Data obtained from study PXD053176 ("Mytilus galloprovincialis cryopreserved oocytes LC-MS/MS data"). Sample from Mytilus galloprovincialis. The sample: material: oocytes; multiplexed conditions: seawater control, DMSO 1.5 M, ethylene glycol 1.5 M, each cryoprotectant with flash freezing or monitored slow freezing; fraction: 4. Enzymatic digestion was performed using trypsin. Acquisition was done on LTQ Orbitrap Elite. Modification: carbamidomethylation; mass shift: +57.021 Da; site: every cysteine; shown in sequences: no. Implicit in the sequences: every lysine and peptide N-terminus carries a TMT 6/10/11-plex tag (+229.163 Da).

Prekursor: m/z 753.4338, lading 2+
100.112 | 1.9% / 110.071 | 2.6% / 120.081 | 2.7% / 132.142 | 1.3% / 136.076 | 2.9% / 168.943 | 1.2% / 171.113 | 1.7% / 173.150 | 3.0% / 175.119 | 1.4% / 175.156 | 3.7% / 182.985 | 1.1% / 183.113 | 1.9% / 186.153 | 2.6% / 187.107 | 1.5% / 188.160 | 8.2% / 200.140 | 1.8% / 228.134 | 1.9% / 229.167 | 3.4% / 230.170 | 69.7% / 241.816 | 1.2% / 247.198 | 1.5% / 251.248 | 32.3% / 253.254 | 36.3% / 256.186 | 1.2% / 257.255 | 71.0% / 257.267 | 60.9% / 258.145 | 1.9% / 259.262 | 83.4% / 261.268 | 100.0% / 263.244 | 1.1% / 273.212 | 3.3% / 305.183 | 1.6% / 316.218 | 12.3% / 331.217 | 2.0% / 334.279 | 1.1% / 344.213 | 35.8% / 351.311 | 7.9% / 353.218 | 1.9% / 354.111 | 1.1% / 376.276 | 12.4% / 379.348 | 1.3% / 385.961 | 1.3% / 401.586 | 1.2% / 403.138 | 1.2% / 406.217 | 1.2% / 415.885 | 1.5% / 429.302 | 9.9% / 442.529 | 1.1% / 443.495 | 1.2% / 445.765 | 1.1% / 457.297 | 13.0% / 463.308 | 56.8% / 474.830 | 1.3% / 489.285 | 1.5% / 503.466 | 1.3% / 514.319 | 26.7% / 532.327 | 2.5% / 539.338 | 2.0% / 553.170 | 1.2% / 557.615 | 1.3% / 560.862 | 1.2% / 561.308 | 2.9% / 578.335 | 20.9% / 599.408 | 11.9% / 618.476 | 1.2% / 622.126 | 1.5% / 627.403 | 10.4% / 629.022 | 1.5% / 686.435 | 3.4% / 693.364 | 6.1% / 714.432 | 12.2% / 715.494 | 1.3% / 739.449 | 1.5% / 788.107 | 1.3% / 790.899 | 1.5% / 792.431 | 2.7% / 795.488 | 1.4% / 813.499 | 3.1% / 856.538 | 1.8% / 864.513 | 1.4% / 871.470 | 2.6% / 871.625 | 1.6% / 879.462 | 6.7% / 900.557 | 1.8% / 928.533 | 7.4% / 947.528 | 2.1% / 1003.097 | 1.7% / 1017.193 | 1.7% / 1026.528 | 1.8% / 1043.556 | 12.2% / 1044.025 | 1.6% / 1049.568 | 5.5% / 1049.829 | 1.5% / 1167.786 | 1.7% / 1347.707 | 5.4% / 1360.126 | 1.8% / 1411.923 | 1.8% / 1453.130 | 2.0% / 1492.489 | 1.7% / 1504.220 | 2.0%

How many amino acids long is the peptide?
10 amino acid residues.

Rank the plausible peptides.
NLGLSVDN[Deamidated]SK
Confidence in the match: 99%

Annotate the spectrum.
mz,ion
376.276,y1
463.308,y2
578.335,y3
693.364,y4
792.431,y5
879.462,y6
1049.568,y8
344.213,b1
457.297,b2
514.319,b3
627.403,b4
714.432,b5
813.499,b6
928.533,b7
1043.556,b8
561.308,y3-NH3
795.488,b6-H2O
1026.528,b8-NH3
316.218,a1
429.302,a2
599.408,a4
686.435,a5
258.145,GLS internal
230.170,tag ion